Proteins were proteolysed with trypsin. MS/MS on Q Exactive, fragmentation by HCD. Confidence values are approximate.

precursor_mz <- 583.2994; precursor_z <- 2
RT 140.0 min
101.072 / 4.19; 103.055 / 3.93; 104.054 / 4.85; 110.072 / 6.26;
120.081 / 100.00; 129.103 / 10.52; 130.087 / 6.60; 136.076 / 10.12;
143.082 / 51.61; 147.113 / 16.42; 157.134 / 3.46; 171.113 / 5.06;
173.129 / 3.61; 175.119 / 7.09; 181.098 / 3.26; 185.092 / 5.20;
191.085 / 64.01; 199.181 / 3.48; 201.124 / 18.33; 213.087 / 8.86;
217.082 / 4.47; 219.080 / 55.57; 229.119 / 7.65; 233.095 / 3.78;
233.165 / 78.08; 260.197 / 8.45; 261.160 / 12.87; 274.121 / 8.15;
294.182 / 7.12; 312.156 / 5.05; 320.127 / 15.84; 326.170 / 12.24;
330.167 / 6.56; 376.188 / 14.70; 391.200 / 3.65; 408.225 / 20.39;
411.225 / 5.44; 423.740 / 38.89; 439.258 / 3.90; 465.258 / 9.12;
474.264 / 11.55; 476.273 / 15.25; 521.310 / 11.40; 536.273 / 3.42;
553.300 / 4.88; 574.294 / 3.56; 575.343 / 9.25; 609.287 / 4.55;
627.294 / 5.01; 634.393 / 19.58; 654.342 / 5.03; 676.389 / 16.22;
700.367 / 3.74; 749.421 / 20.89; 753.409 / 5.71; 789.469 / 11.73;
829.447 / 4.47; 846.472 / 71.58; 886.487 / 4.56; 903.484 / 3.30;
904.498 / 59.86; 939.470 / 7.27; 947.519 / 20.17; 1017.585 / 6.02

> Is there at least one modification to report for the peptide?
No modifications to list.

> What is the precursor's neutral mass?
A neutral mass of 1164.584 Da follows from (m/z − 1.00728) × 2.

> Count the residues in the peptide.
The peptide is 10 residues long.

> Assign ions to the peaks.
104.054 [immonium M], 120.081 [immonium F], 129.103 [y1-H2O], 130.087 [y1-NH3], 147.113 [y1], 185.092 [internal-PD-CO], 191.085 [a2], 201.124 [internal-DL-CO], 213.087 [internal-PD], 219.080 [b2], 229.119 [internal-DL], 233.095 [internal-MT], 294.182 [y2], 320.127 [b3], 326.170 [internal-PDL], 391.200 [y3-NH3], 408.225 [y3], 423.740 [y7(2+)], 439.258 [internal-PDLL], 465.258 [y8-H2O(2+)], 474.264 [y8(2+)], 521.310 [y4], 553.300 [internal-PDLLN], 574.294 [prec-H2O(2+)], 634.393 [y5], 700.367 [internal-PDLLNF], 749.421 [y6], 829.447 [y7-NH3], 846.472 [y7], 947.519 [y8]

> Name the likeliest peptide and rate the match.
SMTPDLLNFK (confident, 99%)

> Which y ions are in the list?
y1, y2, y3, y4, y5, y6, y7 and y8.